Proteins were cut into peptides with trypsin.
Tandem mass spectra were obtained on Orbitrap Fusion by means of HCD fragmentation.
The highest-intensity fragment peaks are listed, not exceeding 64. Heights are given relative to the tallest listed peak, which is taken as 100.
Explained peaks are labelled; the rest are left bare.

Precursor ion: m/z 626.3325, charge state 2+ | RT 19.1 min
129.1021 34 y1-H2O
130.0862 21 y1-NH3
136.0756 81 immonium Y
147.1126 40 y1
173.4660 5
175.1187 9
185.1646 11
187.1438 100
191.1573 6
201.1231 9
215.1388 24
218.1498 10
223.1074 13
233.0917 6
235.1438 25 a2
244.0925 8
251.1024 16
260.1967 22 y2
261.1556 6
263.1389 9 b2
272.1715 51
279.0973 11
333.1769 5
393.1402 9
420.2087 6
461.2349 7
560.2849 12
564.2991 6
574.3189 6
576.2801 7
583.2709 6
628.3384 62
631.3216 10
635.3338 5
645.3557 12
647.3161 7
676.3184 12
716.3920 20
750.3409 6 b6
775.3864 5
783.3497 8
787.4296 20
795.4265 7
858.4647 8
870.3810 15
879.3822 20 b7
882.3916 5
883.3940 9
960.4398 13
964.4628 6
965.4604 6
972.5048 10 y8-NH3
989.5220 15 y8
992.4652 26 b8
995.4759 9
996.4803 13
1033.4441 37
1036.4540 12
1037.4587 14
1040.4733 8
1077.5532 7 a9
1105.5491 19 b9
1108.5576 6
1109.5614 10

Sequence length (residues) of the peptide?
A total of 10 residues.

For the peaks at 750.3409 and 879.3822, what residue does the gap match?
It works out to 129.0413, which fits glutamate (E) (residue mass 129.0426).

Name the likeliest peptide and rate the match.
YVTDRDEILK
Match confidence: almost certain, 98%

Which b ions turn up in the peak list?
b2, b6, b7, b8 and b9.